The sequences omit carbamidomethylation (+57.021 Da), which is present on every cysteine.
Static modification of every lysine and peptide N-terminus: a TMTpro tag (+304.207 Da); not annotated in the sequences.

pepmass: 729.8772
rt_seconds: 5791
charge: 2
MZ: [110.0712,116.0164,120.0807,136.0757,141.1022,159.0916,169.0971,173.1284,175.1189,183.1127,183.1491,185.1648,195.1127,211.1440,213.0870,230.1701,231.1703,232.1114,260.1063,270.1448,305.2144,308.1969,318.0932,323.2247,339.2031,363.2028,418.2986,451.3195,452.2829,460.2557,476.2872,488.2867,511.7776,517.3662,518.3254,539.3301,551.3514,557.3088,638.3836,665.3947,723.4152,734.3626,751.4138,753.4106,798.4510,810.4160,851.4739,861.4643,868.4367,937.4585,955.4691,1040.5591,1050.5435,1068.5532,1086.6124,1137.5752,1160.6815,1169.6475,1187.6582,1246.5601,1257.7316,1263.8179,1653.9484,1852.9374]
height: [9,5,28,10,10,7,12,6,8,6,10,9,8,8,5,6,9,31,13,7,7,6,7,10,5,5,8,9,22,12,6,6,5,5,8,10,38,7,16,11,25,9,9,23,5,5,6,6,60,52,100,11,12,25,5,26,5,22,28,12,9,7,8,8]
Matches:
1) FVSDDSICVL, probability 99%
Mods: only the fixed ones; Formula: C58[13C]7H104N12[15N]2O21S; Precursor error: +0.1 ppm; Matched intensity: 51%; Bond coverage: 8 of 9; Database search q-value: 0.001; Taxon: Rattus norvegicus; Precursor neutral mass: 1457.740 Da; Termini: one end was not made by the enzyme
Assigned peaks: 120.0807 (immonium F) | 231.1703 (y_2) | 232.1114 (internal CV-CO) | 260.1063 (internal CV) | 305.2144 (intact tag) | 318.0932 (internal SDD) | 452.2829 (b_1) | 551.3514 (b_2) | 638.3836 (b_3) | 753.4106 (b_4) | 868.4367 (b_5) | 937.4585 (b_6-H2O) | 955.4691 (b_6) | 1040.5591 (a_7) | 1050.5435 (b_7-H2O) | 1068.5532 (b_7)

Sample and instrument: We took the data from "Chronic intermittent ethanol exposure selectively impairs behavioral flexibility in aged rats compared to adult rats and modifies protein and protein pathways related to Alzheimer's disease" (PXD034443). Derived from Rattus norvegicus. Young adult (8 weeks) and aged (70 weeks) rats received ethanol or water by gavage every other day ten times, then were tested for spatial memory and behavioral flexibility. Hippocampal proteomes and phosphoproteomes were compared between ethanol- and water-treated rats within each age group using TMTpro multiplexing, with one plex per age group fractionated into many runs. The sample: material: hippocampus; time: young adult (8 weeks old at start); tmt mix: ethanol gavage and water gavage rats; fraction: 21. Digested with trypsin. Spectrometer: Q Exactive HF.